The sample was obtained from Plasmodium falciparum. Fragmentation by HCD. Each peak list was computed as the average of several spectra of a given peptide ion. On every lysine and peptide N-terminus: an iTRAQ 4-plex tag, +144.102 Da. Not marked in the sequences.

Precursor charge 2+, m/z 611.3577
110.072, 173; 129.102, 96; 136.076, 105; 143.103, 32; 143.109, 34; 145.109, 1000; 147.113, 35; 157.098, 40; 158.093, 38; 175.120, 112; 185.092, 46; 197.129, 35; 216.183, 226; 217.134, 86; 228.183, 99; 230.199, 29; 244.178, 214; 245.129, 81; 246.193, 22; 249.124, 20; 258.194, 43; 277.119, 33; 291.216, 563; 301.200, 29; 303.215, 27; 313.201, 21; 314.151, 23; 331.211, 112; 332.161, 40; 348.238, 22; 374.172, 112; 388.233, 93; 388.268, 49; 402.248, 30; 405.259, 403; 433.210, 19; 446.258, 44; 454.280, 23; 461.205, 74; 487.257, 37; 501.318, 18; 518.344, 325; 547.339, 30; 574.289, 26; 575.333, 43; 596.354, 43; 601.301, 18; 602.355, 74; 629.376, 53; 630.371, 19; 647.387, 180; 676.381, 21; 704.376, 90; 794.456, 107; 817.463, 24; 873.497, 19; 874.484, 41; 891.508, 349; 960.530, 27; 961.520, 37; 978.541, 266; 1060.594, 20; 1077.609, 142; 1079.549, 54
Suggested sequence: VSPFELNK
Reliability: confident
Molecular formula: C51[13C]6H92N12[15N]2O15
Matched intensity: 79%
Backbone bonds with an ion: 7 of 7
Residues the ladder does not order: none
Fragment annotation: cleaved tag (145.109) | y1 (291.216) | y2 (405.259) | y6 (891.508) | y3 (518.344) | y7 (978.541) | a1 (216.183) | b1 (244.178) | y4 (647.387) | internal PFE (374.172) | b2 (331.211) | y5 (794.456) | y2-NH3 (388.233) | b5 (704.376) | internal PF-CO (217.134) | internal PF (245.129) | precursor-H2O++ (602.355) | internal SPFE (461.205) | y4-H2O (629.376) | internal SP (185.092) | y6++ (446.258) | b4 (575.333) | y6-NH3 (874.484) | internal SP-CO (157.098) | internal SPF (332.161) | y7-NH3 (961.520) | internal PFEL (487.257) | internal FE (277.119) | a4 (547.339) | a2 (303.215) | y7-H2O (960.530) | b6 (817.463) | internal SPF-H2O (314.151) | b2-H2O (313.201) | a5 (676.381) | internal FE-CO (249.124) | y6-H2O (873.497) | y4-H2O iso1 (630.371) | internal PFELN (601.301) | y3-NH3 (501.318)